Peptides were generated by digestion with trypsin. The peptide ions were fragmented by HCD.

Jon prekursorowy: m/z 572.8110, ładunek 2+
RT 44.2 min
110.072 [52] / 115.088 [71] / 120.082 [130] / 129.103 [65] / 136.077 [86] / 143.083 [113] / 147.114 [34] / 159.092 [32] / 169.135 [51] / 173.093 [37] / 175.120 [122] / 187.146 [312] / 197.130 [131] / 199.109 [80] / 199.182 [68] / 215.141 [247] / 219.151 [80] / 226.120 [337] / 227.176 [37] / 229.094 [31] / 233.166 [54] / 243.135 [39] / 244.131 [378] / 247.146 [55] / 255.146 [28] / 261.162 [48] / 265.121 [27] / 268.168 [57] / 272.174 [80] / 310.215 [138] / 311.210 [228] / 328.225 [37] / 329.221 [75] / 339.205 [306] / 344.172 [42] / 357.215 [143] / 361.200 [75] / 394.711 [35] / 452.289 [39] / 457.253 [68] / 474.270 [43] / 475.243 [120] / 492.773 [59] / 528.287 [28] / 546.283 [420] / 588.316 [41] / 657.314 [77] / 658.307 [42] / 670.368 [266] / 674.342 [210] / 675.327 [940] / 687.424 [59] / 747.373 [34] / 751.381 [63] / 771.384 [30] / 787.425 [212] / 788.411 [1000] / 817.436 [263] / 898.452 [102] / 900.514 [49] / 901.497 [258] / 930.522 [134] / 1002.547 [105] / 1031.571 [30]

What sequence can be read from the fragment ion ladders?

In neutral form, the 2+ precursor at m/z 572.8110 has a mass of 1143.607 Da.

y ladder, read from the C-terminal end, beginning with water plus a proton (19.018):
y1 175.120: +156.102 = R
y2 361.200: +186.080 = W
y3 475.243: +114.043 = N
y4 546.283: +71.040 = A
y5 675.327: +129.044 = maybe E
y6 788.411: +113.084 = L/I
y7 901.497: +113.086 = L/I
y8 1002.547: +101.050 = T
Gap from the last y ion to MH+: 142.07 = maybe A + A

Reading the b ions from the N-terminus, with a proton (1.007) as the start:
b2 143.083: +142.076 = maybe A + A
b3 244.131: +101.048 = T
b4 357.215: +113.084 = L/I

Result: {142.076}TLL{129.044}ANWR, incomplete where a mass is shown. Mass does not tell L from I, so L stands for either.

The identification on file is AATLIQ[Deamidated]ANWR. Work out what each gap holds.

142.076: AA, 142.074 by calculation
129.044: Q[Deamidated], 129.043 by calculation
Whole peptide: calculated 1143.604 Da, measured 1143.607.

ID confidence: secure
Labelled peaks:
115.088 a2
143.083 b2
159.092 imm. W
173.093 internal AT
175.120 y1
187.146 internal TL-CO
197.130 internal TL-H2O
199.182 internal LI-CO
215.141 internal TL
226.120 b3-H2O
227.176 internal LI
243.135 internal IQ[Deamidated]
244.131 b3
310.215 internal TLI-H2O
328.225 internal TLI
329.221 a4
339.205 b4-H2O
344.172 y2-NH3
357.215 b4
361.200 y2
394.711 y6++
452.289 b5-H2O
475.243 y3
492.773 y8-H2O++
528.287 y9-H2O++
546.283 y4
675.327 y5
771.384 y6-NH3
788.411 y6
901.497 y7
1002.547 y8